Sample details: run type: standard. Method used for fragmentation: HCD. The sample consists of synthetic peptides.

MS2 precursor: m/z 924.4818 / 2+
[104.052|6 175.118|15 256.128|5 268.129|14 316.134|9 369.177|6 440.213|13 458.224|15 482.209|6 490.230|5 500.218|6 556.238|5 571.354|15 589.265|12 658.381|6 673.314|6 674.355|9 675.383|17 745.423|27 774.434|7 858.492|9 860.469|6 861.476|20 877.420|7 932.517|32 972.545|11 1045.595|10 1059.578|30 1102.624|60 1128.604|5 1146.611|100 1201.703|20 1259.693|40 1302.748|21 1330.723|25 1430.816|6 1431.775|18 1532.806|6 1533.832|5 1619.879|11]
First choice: MPSTTAISSNISSPVTVR
Reliability: 99%
Molecular formula: C77H134N22O28S
Monoisotopic mass: 1846.9459 Da
Intensity explained: 56%
Bonds covered: 13 of 17
Neutral mass: 1846.949 Da
Marked peaks: immonium M 104.052 | y1 175.118 | b3 316.134 | int PSTTA 458.224 | b5-H2O 500.218 | y5 571.354 | b6 589.265 | y6 658.381 | y7 745.423 | y8 858.492 | y9 972.545 | y10 1059.578 | y11-H2O 1128.604 | y11 1146.611 | y12 1259.693 | y13 1330.723 | y14 1431.775 | y15 1532.806 | y16 1619.879